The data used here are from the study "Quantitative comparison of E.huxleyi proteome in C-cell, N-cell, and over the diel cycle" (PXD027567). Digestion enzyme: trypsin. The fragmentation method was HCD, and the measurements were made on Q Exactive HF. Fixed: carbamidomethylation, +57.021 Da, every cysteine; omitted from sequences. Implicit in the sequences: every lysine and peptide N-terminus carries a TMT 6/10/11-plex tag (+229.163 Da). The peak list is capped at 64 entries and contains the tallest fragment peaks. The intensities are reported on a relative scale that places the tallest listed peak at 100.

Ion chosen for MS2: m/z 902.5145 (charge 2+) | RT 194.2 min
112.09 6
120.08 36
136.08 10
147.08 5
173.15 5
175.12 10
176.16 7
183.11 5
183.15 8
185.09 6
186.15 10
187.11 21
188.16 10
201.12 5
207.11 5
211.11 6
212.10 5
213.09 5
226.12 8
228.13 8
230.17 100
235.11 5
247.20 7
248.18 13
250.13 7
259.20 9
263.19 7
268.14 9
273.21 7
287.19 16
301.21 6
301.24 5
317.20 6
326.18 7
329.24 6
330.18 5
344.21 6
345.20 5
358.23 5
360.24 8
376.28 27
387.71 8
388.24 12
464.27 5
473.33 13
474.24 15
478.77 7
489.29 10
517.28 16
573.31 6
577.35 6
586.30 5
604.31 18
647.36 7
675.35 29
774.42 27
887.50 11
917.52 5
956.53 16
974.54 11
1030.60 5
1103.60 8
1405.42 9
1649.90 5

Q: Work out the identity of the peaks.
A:
187.11: y2 +PA
917.52: y8
1030.60: y9 +L
287.19: b1 +G
388.24: b2 +T
517.28: b3 +E
604.31: b4 +S
675.35: b5 +A
774.42: b6 +V
887.50: b7 +L
974.54: b8 +S
326.18: y3-NH3
586.30: b4-H2O
956.53: b8-H2O
1103.60: b9-H2O
259.20: a1
360.24: a2
489.29: a3
647.36: a5
112.09: imm R-NH3
120.08: imm F
230.17: tag ion

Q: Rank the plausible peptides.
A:
1) GTESAVLSFIVQRPA (0.99)

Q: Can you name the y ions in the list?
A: y2, y8 and y9.